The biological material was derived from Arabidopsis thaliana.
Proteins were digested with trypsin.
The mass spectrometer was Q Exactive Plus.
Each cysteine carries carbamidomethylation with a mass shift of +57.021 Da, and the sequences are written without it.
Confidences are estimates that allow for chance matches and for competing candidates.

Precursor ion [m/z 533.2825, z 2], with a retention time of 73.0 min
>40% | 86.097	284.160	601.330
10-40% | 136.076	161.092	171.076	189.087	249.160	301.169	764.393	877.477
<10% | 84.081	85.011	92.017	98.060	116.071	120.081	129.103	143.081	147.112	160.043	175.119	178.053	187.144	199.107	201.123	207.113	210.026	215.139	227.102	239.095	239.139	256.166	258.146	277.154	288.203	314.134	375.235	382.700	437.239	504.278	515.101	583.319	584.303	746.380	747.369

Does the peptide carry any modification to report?
No.

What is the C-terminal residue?
Arginine, i.e. R.

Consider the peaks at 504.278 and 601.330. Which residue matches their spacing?
With a residue mass of 97.053, proline (P) matches the gap of 97.052.

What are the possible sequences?
STLYPESIR
Conf.: confident
Runners-up: none close

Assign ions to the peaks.
175.119,y1+
288.203,y2+
375.235,y3+
504.278,y4+
601.330,y5+
301.169,y5++
764.393,y6+
382.700,y6++
877.477,y7+
189.087,b2+
583.319,y5-H2O+
584.303,y5-NH3+
746.380,y6-H2O+
747.369,y6-NH3+
171.076,b2-H2O+
284.160,b3-H2O+
161.092,a2+
187.144,int(TL-CO)
199.107,int(PE-CO)
201.123,int(SI)
215.139,int(TL)
227.102,int(PE)
249.160,int(LY-CO)
277.154,int(LY)
314.134,int(PES)
86.097,imm(L/I)
136.076,imm(Y)